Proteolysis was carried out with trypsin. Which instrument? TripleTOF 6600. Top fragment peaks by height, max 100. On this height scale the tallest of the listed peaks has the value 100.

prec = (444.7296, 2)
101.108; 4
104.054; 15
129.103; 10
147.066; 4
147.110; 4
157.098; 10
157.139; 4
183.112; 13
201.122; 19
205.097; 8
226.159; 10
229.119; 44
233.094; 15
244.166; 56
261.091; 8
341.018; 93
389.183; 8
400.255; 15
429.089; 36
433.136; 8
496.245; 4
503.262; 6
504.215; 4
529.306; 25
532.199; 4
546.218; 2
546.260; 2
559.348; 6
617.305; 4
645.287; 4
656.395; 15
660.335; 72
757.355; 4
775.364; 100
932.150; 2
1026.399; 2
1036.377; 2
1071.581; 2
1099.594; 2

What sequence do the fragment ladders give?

Neutral mass 887.445 Da (precursor m/z 444.7296, 2+).

Starting from water plus a proton (19.018), the y series reads from the C-terminus:
y2 244.166: +225.148 = a gap consistent with K + P
y 400.255: +156.089 = a gap consistent with R, or G + V
y 529.306: +129.051 = E
y 660.335: +131.029 = M
y 775.364: +115.029 = D
From: last y ion; to: whole peptide (MH+); difference: 113.09 = L/I

The b ions, taken from the N-terminus, build up from a proton (1.007):
b2 229.119: +228.112 = a gap consistent with D + L/I, or E + V, or M + P
b 546.218: +317.099 = an unread stretch
b 645.287: +99.069 = V
The whole peptide (MH+ - H2O) lies 225.15 above the last b ion, matching a gap consistent with K + P

From b 546.218, y 400.255 and the neutral mass: 57.01 = G

These steps get as far as LDMEGV[gap 225.148], leaving the gaps open. Mass does not tell L from I, so L stands for either.

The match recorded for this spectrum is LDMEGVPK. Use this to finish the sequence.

Gap 225.148 -> PK (225.148)
Its calculated mass is 887.442 Da, and the precursor gives 887.445.

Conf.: high, 99%
Fragment matches: y7 775.364, y6 660.335, y2 244.166, b2 229.119, y5 529.306, a2 201.122, Imm-M 104.054, int ME-28 233.094, y4 400.255, y1-18 129.103, int GV 157.098, int ME 261.091, int DMEG 433.136, Imm-K 101.108, b6 645.287, y7-18 757.355, b5 546.218